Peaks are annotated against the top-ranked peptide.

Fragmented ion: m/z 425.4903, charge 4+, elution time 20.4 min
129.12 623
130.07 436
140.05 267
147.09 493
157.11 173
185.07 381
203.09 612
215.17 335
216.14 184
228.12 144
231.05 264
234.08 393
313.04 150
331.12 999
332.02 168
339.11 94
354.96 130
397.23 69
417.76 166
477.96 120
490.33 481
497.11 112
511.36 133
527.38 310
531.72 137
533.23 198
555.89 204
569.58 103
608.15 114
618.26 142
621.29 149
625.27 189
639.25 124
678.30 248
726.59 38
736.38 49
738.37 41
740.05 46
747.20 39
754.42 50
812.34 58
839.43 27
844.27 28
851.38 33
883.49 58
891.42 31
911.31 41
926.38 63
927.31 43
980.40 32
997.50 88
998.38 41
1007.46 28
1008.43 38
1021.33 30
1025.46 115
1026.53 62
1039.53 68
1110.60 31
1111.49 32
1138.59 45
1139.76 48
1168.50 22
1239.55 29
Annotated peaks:
y_3: 331.12
y_1-H2O: 129.12
a_2: 203.09
y_1: 147.09
y_13 3+: 490.33
y_2: 234.08
b_2: 231.05
y_12 2+: 678.30
y_10-H2O 2+: 555.89
y_14 3+ or b_9-NH3 2+: 533.23
y_3-H2O: 313.04
y_11 2+: 621.29
y_6: 618.26
y_9-H2O 2+: 477.96
y_7: 747.20
y_10-H2O: 1110.60
y_8: 844.27
Sequence: TELNLRKPETSVPSK
Confidence: high, 99%
Could also be: none
Share of listed intensity explained: 51%; Bond coverage: 9 of 14; Neutral mass: 1697.932 Da

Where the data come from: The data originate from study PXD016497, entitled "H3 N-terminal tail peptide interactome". Species of origin: Xenopus laevis. Sample details: material: egg extract; extract: biotinylated H3.3 N-terminal tail peptide pull-down, streptavidin beads. The protease used was trypsin. For these measurements the instrument was Orbitrap Fusion and fragmentation was done by HCD. Expect fragment mass errors of up to 0.5 m/z.